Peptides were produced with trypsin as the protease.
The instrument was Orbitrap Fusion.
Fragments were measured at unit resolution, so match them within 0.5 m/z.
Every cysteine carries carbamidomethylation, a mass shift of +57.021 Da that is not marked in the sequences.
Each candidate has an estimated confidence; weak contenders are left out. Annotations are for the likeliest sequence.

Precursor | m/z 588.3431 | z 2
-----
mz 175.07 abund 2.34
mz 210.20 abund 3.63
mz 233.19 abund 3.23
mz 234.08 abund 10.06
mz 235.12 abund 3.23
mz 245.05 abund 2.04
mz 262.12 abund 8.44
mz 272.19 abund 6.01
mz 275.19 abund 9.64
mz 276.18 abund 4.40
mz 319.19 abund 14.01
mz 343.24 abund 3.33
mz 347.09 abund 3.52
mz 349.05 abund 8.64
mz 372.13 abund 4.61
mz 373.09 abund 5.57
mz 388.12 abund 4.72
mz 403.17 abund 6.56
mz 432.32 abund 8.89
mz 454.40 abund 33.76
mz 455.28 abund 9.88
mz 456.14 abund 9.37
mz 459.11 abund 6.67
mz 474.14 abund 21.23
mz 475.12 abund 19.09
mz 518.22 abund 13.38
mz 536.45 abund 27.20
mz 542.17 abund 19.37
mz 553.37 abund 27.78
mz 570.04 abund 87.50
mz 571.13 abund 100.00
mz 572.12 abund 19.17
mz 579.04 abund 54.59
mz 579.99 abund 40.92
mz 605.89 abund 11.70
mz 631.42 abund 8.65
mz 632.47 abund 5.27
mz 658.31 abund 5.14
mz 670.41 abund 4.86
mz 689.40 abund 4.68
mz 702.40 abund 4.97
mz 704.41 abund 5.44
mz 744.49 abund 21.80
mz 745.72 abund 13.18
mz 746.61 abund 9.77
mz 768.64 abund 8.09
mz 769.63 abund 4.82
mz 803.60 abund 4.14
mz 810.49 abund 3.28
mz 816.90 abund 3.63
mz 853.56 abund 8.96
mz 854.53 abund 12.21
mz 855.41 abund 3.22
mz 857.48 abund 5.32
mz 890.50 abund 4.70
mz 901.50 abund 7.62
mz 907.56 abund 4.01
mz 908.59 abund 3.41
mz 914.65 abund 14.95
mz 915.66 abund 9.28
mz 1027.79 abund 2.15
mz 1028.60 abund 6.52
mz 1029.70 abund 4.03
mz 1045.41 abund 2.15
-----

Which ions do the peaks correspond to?
234.08 -> a(2), 245.05 -> b(2)-NH3, 262.12 -> b(2), 275.19 -> y(2), 319.19 -> b(3), 432.32 -> b(4), 518.22 -> y(4), 579.04 -> p-H2O^2, 631.42 -> y(5), 658.31 -> b(6), 744.49 -> y(6), 857.48 -> y(7), 901.50 -> b(8), 914.65 -> y(8), 915.66 -> y(8)+i

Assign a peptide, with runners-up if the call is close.
#1 NFGILIQDKK, 99%